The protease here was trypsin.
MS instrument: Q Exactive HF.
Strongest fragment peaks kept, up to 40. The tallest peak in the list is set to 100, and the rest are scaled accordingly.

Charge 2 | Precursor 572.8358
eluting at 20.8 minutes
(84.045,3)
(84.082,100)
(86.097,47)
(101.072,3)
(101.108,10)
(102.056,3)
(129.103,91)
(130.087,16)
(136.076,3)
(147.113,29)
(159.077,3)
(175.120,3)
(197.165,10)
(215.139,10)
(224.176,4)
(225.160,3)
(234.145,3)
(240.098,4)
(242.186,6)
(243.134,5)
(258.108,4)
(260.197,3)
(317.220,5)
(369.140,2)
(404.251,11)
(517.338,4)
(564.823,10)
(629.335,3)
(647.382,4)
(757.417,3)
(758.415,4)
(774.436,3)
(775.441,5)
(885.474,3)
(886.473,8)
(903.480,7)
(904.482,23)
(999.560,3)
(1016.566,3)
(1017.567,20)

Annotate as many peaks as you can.
y1: 147.113
y2: 260.197
y3: 317.220
y4: 404.251
y5: 517.338
y7: 774.436
y8: 903.480
y9: 1016.566
b2: 242.186
b8: 885.474
y1-H2O: 129.103
y1-NH3: 130.087
y7-NH3: 757.417
b2-H2O: 224.176
b2-NH3: 225.160
a1: 101.108
imm(E-H2O): 84.045
imm(K-NH3): 84.082
imm(L/I): 86.097
imm(Q): 101.072
imm(E): 102.056

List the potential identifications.
1. KLEQEISGLK (prob. 99%)

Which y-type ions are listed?
y1, y2, y3, y4, y5, y7, y8 and y9.

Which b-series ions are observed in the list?
b2 and b8.

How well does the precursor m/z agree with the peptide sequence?
We calculate m/z 572.8322, so the error is +6.2 ppm.

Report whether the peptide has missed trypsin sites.
Missed cleavage count: 1; located after K1.